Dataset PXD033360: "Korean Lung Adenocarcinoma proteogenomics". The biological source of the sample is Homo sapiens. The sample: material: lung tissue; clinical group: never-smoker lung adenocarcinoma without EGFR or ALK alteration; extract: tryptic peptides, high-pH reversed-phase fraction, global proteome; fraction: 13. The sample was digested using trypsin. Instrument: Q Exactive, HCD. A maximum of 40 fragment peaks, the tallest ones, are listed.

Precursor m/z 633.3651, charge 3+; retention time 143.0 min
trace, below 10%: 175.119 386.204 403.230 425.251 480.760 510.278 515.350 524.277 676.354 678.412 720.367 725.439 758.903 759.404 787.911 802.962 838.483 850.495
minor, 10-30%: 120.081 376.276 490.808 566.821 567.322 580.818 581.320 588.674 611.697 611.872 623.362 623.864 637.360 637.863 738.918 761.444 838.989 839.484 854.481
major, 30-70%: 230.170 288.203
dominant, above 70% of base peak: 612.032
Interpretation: (+229.16)-M(+15.99)ALDIEIATYRK(+229.16) (very likely)
Modifications: a TMT 6/10/11-plex tag on the N-terminus, oxidation on M1 and a TMT 6/10/11-plex tag on K12; Theoretical neutral mass: 1897.0749 Da; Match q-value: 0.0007; Order not shown by the fragments: A2-D4, I5-E6, I7-R11
Peak identities:
mz,ion
376.276,y1
490.808,y6²⁺
611.872,y8²⁺
761.444,y11²⁺
676.354,b4
515.350,y2-NH3
678.412,y3-NH3
850.495,y5-NH3
725.439,b5-CH4SO
854.481,b6-CH4SO
612.032,precursor-CH4SO³⁺
230.170,tag ion